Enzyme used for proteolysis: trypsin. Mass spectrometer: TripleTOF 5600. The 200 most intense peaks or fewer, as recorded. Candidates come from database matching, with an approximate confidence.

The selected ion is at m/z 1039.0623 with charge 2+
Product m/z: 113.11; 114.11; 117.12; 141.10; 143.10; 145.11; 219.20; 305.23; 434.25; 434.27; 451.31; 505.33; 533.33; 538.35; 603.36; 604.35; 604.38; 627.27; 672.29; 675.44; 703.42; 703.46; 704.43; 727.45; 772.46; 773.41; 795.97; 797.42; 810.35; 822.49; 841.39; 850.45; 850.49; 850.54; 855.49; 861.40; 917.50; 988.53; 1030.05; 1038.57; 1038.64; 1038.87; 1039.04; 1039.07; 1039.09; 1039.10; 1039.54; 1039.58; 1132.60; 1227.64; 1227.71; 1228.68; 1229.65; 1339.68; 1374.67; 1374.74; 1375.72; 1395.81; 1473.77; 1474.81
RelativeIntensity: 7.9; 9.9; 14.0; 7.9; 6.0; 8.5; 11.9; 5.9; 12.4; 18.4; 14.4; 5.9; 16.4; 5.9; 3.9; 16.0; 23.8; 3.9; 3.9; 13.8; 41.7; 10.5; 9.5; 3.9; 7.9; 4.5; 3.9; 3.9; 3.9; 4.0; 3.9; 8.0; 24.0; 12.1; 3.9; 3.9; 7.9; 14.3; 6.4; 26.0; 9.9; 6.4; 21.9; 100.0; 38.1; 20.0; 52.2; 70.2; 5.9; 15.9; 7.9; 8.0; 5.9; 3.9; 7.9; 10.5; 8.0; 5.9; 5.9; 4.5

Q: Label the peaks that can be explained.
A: 1039.07 = p^2+ | 703.42 = b(4) | 850.49 = b(5) | 533.33 = b(2) | 604.35 = b(3) | 1227.64 = y(9) | 451.31 = y(1) | 988.53 = y(6) | 117.12 = reporter | 434.25 = b(1) | 1374.74 = y(10) | 114.11 = reporter | 704.43 = b(4) iso1 | 113.11 = reporter | 772.46 = y(4) | 1030.05 = p-18^2+ | 538.35 = y(2) | 1473.77 = y(11) | 505.33 = a(2)

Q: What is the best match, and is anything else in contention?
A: [+304.2054]-EVAVFPAASESFSK[+304.2054], 99%

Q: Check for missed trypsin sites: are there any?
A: The peptide contains none.

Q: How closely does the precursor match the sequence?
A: Calc. m/z 1039.0749, error -12.1 ppm.

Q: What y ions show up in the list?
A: y1, y2, y4, y6, y9, y10 and y11.